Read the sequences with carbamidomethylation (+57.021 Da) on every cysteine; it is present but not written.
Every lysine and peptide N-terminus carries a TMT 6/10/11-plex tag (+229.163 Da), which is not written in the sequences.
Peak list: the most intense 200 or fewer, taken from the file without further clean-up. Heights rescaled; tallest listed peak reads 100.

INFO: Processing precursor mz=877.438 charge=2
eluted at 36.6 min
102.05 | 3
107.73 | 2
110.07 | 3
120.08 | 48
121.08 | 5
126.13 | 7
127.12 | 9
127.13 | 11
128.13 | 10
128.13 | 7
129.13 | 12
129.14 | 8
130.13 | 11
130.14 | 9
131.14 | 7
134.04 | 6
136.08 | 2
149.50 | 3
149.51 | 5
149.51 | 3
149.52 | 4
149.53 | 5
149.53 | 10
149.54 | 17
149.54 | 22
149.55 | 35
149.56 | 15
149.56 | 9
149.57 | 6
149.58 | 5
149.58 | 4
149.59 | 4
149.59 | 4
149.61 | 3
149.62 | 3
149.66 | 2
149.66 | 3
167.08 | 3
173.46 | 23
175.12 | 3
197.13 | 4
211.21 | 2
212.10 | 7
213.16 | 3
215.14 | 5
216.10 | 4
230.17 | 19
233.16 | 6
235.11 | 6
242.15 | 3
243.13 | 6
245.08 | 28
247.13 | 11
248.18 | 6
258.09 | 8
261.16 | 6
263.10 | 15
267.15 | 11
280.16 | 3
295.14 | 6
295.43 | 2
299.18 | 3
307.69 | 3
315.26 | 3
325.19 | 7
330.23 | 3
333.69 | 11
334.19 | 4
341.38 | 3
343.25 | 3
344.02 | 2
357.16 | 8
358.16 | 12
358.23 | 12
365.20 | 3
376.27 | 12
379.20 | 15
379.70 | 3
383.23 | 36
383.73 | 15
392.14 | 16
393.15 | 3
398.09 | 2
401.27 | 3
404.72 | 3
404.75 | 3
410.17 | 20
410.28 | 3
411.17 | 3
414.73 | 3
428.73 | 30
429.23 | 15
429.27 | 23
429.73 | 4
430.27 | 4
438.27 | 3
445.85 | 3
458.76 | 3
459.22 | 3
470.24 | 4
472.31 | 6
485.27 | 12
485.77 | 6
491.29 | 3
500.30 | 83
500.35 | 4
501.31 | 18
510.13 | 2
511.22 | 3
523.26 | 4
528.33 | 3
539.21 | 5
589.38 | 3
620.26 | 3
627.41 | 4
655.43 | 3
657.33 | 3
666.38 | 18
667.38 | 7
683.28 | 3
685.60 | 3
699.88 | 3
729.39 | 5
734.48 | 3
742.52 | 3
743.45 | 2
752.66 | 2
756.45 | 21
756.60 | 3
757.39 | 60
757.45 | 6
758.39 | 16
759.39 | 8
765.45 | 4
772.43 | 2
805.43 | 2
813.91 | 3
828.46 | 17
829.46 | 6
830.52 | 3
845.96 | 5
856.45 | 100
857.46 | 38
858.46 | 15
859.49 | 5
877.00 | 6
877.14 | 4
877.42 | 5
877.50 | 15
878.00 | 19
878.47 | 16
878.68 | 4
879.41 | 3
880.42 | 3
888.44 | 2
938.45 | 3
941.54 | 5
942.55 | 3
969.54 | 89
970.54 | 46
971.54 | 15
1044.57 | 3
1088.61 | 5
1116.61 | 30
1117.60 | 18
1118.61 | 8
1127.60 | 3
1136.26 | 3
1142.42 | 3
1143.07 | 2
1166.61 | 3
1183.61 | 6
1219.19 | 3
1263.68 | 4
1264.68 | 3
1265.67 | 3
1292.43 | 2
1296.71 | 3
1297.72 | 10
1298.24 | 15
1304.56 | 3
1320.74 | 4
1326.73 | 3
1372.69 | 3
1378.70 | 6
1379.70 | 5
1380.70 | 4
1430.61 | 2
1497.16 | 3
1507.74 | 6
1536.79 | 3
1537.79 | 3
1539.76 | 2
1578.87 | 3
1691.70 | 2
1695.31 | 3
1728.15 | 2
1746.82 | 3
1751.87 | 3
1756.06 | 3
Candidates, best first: {"QAAPCVLFFDELD": "secure"}
Mods: only the fixed ones
Theoretical neutral mass: 1752.8596 Da
Intensity explained: 57%
Bonds covered: 11 of 12
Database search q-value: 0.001
Organism: Homo sapiens
Measured neutral mass: 1752.861 Da
Termini: one end was not made by the enzyme
Annotation: 134.04 y1, 247.13 y2, 358.23 b1, 429.27 b2, 500.30 b3, 757.39 b5, 856.45 b6, 969.54 b7, 1116.61 b8, 1263.68 b9, 1378.70 b10, 1507.74 b11, 358.16 y3-H2O, 330.23 a1, 401.27 a2, 472.31 a3, 729.39 a5, 828.46 a6, 1088.61 a8, 213.16 int VL, 215.14 int EL-CO, 233.16 int LF-CO, 235.11 int FD-CO, 243.13 int EL, 245.08 int DE, 258.09 int PC, 261.16 int LF, 263.10 int FD, 267.15 int FF-CO, 295.14 int FF, 357.16 int PCV, 392.14 int FDE, 410.17 int FFD, 470.24 int PCVL, 523.26 int LFFD, 539.21 int FFDE, 102.05 Imm-E, 120.08 Imm-F, 230.17 whole tag, 126.13 tag reporter, 127.12 tag reporter, 127.13 tag reporter, 128.13 tag reporter, 128.13 tag reporter, 129.13 tag reporter, 129.14 tag reporter, 130.13 tag reporter, 130.14 tag reporter, 131.14 tag reporter, 121.08 Imm-F M+1, 393.15 int FDE M+1, 411.17 int FFD M+1, 430.27 b2 M+1, 501.31 b3 M+1, 758.39 b5 M+1, 759.39 b5 M+2, 829.46 a6 M+1, 857.46 b6 M+1, 858.46 b6 M+2, 970.54 b7 M+1, 971.54 b7 M+2, 1117.60 b8 M+1, 1118.61 b8 M+2, 1264.68 b9 M+1, 1265.67 b9 M+2, 1379.70 b10 M+1, 1380.70 b10 M+2

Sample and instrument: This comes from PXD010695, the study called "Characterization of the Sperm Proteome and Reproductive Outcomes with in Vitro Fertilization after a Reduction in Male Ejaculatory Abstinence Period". Organism of origin: Homo sapiens. Recorded for this sample: material: sperm from semen; clinical group: normal. Proteins were proteolysed with trypsin. How were the spectra acquired? On Orbitrap Fusion, using HCD.